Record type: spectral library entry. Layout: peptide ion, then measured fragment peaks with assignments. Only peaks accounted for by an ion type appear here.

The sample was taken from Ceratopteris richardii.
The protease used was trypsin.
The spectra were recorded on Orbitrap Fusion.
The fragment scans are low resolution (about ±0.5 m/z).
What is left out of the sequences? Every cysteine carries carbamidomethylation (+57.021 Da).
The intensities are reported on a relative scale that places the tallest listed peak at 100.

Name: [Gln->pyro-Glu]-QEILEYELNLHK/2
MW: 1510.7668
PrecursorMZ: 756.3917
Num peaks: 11
354.18 35 b(3)
511.46 32 y(4)
596.44 46 b(5)
624.44 33 y(5)
636.85 61 y(10)^2
736.36 23 y(6)-NH3
747.20 100 parent-H2O^2
916.46 52 y(7)
1001.36 57 b(8)
1045.57 67 y(8)
1046.39 39 y(8) isotope
Match confidence: confident

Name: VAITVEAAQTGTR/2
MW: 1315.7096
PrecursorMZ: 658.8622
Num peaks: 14
333.15 8 y(3)
434.23 8 y(4)
466.32 7 b(5)-H2O
562.23 18 y(5)
573.96 12 y(11)^2
595.40 9 b(6)-H2O
633.45 9 y(6)
649.60 100 parent-H2O^2
704.42 10 y(7)
755.39 9 b(8)
833.39 30 y(8)
883.47 9 b(9)
984.41 15 b(10)
1033.48 8 y(10)
Match confidence: confident

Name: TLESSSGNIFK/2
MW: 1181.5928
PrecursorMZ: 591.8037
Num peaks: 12
187.07 21 a(2)
215.18 14 b(2)
344.23 11 b(3)
578.37 25 y(5)
582.94 43 parent-H2O^2
665.31 12 y(6)
752.36 15 y(7)
839.41 44 y(8)
840.53 17 y(8) isotope
889.43 17 b(9)
968.47 100 y(9)
969.53 31 y(9) isotope
Match confidence: confident

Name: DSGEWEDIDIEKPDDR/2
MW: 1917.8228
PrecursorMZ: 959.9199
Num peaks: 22
502.31 42 y(4)
630.32 67 y(5)
686.28 19 b(6)-H2O
759.27 34 y(6)
819.26 29 b(7)
872.49 55 y(7)
873.49 28 y(7) isotope
902.66 100 y(15)^2
932.34 31 b(8)
951.11 16 parent-H2O^2
987.48 38 y(8)
988.43 23 y(8) isotope
1047.36 15 b(9)
1100.55 81 y(9)
1160.41 30 b(10)
1215.58 70 y(10)
1216.53 19 y(10) isotope
1289.63 32 b(11)
1344.70 33 y(11)
1514.73 19 b(13)
1629.76 44 b(14)
1630.77 30 b(14) isotope
Match confidence: confident

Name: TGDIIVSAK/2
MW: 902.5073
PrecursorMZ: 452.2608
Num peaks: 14
274.15 46 b(3)
305.05 18 y(3)
373.29 15 y(7)^2
387.15 56 b(4)
404.29 39 y(4)
442.95 81 parent-H2O^2
500.23 13 b(5)
517.30 100 y(5)
518.28 43 y(5) isotope
599.43 17 b(6)
630.43 57 y(6)
745.42 85 y(7)
746.43 34 y(7) isotope
802.39 28 y(8)
Match confidence: confident